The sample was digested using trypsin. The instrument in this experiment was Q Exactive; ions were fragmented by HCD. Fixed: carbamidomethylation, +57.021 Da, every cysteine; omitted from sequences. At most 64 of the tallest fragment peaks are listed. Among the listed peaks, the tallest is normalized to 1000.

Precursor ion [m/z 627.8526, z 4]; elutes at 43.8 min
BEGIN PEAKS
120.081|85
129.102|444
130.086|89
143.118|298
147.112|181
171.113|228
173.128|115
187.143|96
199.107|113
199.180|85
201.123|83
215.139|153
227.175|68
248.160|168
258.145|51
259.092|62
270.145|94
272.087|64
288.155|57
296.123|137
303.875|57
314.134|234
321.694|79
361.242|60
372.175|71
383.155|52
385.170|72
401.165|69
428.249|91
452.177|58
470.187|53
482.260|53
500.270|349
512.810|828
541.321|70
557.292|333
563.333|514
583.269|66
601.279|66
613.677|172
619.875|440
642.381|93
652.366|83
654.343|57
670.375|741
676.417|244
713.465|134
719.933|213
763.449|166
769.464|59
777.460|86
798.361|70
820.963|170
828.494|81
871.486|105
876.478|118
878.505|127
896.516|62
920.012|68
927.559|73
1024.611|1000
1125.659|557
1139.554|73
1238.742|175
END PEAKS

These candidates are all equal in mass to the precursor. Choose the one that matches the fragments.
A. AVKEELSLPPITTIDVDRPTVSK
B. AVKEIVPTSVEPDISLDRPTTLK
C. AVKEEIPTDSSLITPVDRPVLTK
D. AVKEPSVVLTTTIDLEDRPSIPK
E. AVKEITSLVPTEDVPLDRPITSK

Answer: C (AVKEEIPTDSSLITPVDRPVLTK). A count of matched b and y ions gives 7 for A, 6 for B, 23 for C, 7 for D and 7 for E.

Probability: 99%
Fragment assignments:
mz,ion
129.102,y1-H2O+
130.086,y1-NH3+
143.118,a2+
147.112,y1+
171.113,b2+
173.128,int. SL-CO
187.143,int. IT-CO
199.107,int. PT
199.180,int. LI-CO
201.123,int. SL
215.139,int. IT
227.175,int. LI
248.160,y2+
258.145,int. KE
259.092,int. EE
270.145,b5-H2O++
288.155,int. SSL
296.123,int. PTD-H2O
314.134,int. PTD
361.242,y3+
372.175,int. EEI
401.165,int. PTDS
428.249,b4+
500.270,int. KEEI
512.810,y9++
557.292,b5+
563.333,y10++
601.279,int. PTDSSL
613.677,y17+++
619.875,y11++
642.381,a6+
652.366,b6-H2O+
670.375,b6+
676.417,y12++
713.465,y6+
719.933,y13++
763.449,y14++
820.963,y15++
828.494,y7+
871.486,y16++
920.012,y17++
927.559,y8+
1024.611,y9+
1125.659,y10+
1139.554,b11-H2O+
1238.742,y11+